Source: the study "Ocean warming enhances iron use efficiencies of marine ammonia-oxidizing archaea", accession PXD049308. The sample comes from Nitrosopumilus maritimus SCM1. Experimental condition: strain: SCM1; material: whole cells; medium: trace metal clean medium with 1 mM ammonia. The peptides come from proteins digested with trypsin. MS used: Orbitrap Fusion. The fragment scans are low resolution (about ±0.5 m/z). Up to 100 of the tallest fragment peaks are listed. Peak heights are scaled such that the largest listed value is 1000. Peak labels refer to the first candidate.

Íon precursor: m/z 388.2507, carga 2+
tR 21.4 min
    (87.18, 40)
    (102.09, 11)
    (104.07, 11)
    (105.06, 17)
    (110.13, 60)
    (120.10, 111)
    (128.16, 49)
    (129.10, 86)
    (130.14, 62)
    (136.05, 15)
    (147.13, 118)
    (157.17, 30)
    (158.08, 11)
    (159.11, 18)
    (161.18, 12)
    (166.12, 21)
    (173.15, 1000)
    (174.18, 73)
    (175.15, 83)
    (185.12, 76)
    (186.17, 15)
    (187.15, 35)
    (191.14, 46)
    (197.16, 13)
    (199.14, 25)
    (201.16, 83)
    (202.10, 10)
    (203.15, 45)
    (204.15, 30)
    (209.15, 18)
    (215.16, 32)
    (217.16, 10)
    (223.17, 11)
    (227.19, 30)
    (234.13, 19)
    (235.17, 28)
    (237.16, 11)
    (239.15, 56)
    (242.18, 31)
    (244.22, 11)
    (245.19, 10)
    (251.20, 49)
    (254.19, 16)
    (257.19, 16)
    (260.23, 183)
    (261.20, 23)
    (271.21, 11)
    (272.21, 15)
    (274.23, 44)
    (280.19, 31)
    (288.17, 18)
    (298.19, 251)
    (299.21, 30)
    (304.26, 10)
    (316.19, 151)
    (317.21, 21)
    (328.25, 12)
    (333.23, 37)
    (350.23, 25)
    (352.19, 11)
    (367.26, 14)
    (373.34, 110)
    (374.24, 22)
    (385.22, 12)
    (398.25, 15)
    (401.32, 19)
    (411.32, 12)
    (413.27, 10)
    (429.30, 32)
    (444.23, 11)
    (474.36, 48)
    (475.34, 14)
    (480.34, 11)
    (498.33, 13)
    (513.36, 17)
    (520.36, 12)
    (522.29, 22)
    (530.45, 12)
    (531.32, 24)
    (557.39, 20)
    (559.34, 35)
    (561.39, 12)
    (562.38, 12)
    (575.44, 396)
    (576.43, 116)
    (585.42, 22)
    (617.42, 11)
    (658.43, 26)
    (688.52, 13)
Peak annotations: 147.13 -> y1 +K; 260.23 -> y2 +L; 373.34 -> y3 +L; 474.36 -> y4 +T; 575.44 -> y5 +T; 201.16 -> b2 +SI; 129.10 -> y1-H2O; 242.18 -> y2-H2O; 557.39 -> y5-H2O; 173.15 -> a2; 274.23 -> a3; 374.24 -> y3 M+1; 475.34 -> y4 M+1; 576.43 -> y5 M+1
Plausible peptides:
  SITTLLK, 0.99
Mods: none; Formula: C35H66N8O11; Calculated monoisotopic mass: 774.4851 Da; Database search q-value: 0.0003; From protein: A-type ATP synthase subunit A (atpA, A9A2R0); Position in protein: 552-558; Measured neutral mass: 774.487 Da; Stretches of unproven order: S1-I2